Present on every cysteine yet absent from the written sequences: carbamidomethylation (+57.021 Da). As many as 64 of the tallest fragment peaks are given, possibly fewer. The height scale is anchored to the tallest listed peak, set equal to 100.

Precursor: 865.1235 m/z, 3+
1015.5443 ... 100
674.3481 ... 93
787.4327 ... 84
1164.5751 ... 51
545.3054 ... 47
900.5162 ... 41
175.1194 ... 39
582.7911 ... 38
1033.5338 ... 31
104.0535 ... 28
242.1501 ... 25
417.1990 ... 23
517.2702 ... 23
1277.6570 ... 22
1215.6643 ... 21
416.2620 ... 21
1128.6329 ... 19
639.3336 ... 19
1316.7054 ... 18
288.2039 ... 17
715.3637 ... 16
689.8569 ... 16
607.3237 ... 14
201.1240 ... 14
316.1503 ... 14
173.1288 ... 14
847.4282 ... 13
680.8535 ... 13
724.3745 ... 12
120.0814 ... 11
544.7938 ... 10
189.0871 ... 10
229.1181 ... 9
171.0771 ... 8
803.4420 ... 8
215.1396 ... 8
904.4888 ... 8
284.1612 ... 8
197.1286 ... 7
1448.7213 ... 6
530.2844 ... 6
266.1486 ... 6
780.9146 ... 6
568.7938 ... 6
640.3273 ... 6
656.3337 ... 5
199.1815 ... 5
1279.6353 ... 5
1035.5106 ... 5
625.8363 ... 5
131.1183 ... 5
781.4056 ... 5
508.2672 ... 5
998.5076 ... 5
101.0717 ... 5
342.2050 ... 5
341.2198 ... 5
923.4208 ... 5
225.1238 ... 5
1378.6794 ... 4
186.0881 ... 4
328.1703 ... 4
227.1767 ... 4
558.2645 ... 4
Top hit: IQVEHPVTEMITSIDLIEEQIR
Confidence: 0.99
Mods: none
Chemical formula: C113H189N29O38S
Precursor mass error: +0.7 ppm
Intensity explained: 89%
Backbone bonds with an ion: 18 of 21
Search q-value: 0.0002
Protein match: Biotin carboxylase (AXG93_669s1170, A0A176W9Z8)
Species: Marchantia polymorpha
Precursor neutral mass: 2592.349 Da
Order taken from the database: I1-Q2, E4-H5, P6-V7
Ions assigned: 1015.5443: y(8), 674.3481: y(5), 787.4327: y(6), 1164.5751: b(10), 545.3054: y(4), 900.5162: y(7), 175.1194: y(1), 582.7911: b(10)++, 1033.5338: b(9), 104.0535: imm M, 242.1501: b(2), 417.1990: TSID internal, 517.2702: b(9)++, 1277.6570: b(11), 1215.6643: y(10), 416.2620: y(3), 1128.6329: y(9), 639.3336: b(11)++, 1316.7054: y(11), 288.2039: y(2), 689.8569: b(12)++, 607.3237: b(5), 201.1240: VT internal, 316.1503: SID internal, 173.1288: VT-CO internal, 847.4282: b(15)++, 680.8535: b(12)-H2O++, 724.3745: b(13)-H2O++, 189.0871: TS internal, 229.1181: VE internal, 171.0771: TS-H2O internal, 803.4420: b(7), 215.1396: IT internal, 904.4888: b(8), 197.1286: PV internal, 1448.7213: b(13)-NH3, 780.9146: y(13)++, 656.3337: y(5)-H2O, 199.1815: LI-CO internal, 781.4056: b(14)-NH3++, 101.0717: imm Q, 342.2050: IDL internal, 341.2198: b(3), 225.1238: b(2)-NH3, 227.1767: LI internal, 558.2645: PVTEM internal

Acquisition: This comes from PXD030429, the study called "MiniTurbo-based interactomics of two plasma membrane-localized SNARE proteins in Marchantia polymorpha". Sample from Marchantia polymorpha. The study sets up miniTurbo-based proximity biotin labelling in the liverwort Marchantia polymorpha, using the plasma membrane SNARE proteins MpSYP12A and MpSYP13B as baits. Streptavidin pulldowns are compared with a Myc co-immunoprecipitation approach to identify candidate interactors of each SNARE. Digestion enzyme: trypsin. Fragmentation: HCD; instrument: Q Exactive.